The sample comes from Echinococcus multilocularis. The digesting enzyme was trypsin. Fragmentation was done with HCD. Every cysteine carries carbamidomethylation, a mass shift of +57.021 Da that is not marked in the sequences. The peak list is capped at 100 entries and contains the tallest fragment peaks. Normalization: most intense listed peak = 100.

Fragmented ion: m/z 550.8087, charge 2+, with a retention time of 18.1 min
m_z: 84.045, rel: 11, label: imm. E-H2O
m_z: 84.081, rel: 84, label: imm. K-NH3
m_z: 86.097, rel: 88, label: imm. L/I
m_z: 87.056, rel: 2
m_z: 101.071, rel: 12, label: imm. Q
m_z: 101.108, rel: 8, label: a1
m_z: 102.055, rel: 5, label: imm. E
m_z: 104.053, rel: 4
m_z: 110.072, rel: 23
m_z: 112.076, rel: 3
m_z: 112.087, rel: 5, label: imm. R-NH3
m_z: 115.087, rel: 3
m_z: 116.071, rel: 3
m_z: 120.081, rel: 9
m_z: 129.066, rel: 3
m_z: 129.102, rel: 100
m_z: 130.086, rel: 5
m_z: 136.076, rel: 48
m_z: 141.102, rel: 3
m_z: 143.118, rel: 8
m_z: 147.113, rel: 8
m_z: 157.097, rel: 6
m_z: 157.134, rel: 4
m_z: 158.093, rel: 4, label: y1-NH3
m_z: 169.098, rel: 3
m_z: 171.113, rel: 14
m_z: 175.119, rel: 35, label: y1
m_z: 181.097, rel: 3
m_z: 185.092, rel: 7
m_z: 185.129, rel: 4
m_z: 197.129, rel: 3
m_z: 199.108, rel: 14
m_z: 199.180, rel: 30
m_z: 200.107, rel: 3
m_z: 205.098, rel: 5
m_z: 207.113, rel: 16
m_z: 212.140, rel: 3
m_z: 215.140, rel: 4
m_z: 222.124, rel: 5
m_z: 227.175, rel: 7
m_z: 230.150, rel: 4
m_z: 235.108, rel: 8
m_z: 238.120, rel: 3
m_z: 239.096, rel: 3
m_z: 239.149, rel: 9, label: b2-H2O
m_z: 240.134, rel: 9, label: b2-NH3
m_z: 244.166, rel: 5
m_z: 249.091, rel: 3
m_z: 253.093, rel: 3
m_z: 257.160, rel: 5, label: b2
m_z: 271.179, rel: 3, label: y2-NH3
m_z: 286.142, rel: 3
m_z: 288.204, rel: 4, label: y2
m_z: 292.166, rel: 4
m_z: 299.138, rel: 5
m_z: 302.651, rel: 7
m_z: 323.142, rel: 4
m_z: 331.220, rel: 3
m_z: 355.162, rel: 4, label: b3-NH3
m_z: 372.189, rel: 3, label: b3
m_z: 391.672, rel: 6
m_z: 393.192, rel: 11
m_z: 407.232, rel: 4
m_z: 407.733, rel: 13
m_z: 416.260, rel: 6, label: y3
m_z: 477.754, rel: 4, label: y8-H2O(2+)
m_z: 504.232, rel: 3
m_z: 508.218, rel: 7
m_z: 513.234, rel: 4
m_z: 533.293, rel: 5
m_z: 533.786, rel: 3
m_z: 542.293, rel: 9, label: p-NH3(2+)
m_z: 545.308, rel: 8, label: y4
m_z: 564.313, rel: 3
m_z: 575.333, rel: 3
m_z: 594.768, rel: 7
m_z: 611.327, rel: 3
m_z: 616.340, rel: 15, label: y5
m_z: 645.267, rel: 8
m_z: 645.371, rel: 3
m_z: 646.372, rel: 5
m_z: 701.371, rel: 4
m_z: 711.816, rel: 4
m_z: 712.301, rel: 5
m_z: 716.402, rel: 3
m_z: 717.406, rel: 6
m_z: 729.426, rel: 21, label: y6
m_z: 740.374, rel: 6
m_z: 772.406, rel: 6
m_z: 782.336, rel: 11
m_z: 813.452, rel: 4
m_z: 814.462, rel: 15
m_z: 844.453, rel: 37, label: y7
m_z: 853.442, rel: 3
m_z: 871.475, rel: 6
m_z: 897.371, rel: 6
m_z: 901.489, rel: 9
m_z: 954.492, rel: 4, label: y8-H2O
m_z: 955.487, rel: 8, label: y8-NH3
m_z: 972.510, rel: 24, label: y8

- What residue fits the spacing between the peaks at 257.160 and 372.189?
  Gap: 115.029 | Match: aspartate (D) | Residue mass: 115.027

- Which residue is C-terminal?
  Arginine, R.

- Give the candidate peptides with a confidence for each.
  KQDLAEQLR
Match probability: 0.99

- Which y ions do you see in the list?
  y1, y2, y3, y4, y5, y6, y7 and y8.

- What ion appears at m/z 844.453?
  For m/z 844.453, the assignment is y7: the last 7 residues (DLAEQLR), charge 1+.

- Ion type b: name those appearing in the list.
  b2 and b3.